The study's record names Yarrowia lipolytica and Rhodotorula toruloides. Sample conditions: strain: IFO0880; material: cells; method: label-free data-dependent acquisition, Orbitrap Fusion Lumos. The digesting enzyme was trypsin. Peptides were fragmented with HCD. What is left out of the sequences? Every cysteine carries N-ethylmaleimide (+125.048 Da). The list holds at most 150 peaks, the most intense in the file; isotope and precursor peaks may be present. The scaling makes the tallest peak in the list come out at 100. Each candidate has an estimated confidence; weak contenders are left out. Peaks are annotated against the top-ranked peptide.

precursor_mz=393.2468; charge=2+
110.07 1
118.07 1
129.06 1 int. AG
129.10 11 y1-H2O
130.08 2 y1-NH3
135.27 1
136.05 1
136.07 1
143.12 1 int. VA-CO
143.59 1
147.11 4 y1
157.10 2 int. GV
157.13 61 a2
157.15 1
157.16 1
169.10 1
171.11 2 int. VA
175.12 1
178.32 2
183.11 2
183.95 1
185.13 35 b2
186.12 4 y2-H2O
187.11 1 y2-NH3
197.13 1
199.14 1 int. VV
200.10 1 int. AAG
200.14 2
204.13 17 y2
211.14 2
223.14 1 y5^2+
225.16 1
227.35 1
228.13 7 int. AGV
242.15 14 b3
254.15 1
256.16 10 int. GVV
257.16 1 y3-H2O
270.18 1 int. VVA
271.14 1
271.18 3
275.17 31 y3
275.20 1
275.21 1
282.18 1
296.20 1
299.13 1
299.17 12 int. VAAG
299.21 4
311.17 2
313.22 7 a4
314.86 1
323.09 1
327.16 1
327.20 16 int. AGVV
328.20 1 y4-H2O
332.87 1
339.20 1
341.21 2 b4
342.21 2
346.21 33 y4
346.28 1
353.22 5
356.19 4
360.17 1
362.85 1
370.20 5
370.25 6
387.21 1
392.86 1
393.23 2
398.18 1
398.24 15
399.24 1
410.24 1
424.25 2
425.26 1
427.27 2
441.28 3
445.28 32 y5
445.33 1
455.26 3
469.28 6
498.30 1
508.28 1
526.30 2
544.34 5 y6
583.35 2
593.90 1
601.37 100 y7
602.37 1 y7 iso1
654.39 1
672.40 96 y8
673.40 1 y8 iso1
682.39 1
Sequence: IAGVVAAGK
Match probability: 0.99
PTMs: none | Error: -2.1 ppm | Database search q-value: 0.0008 | Measured neutral mass: 784.479 Da | Stretches of unproven order: none